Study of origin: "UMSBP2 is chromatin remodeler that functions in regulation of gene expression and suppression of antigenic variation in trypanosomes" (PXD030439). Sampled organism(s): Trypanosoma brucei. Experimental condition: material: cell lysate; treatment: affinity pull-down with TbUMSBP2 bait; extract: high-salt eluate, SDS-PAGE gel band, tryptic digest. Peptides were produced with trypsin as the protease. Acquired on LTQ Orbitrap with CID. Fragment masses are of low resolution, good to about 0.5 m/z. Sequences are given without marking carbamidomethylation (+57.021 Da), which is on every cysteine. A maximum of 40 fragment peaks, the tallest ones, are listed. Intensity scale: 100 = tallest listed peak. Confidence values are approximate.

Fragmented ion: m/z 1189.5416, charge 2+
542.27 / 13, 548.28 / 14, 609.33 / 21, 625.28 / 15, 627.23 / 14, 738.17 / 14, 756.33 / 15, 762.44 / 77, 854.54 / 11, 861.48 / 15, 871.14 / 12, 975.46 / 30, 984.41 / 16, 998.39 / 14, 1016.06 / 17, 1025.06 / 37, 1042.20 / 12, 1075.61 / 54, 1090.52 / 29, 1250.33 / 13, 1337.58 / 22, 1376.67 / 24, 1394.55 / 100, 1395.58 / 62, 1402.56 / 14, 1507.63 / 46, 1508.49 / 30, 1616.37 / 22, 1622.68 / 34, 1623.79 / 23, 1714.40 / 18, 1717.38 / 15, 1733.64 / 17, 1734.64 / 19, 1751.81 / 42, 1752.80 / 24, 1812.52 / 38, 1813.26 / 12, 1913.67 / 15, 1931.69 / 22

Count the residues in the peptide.
The peptide has 23 residues.

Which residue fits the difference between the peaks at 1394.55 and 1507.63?
The peaks are 113.08 apart, matching leucine or isoleucine (L/I) with residue mass 113.08.

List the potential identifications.
1. LDTPTVEDIGSCDNVDVTDAGGK (0.99)

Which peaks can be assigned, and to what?
548.28 → y6+
609.33 → b6-H2O+
627.23 → b6+
756.33 → b7+
762.44 → y8+
861.48 → y9+
975.46 → y10+
984.41 → b9+
1016.06 → y20-H2O++
1025.06 → y20++
1075.61 → y21++
1090.52 → y11+
1337.58 → y13+
1394.55 → y14+
1395.58 → y14+ 13C
1507.63 → y15+
1508.49 → y15+ 13C
1622.68 → y16+
1623.79 → y16+ 13C
1733.64 → y17-H2O+
1734.64 → y17-H2O+ 13C
1751.81 → y17+
1752.80 → y17+ 13C
1931.69 → b18+

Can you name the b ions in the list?
b6, b7, b9 and b18.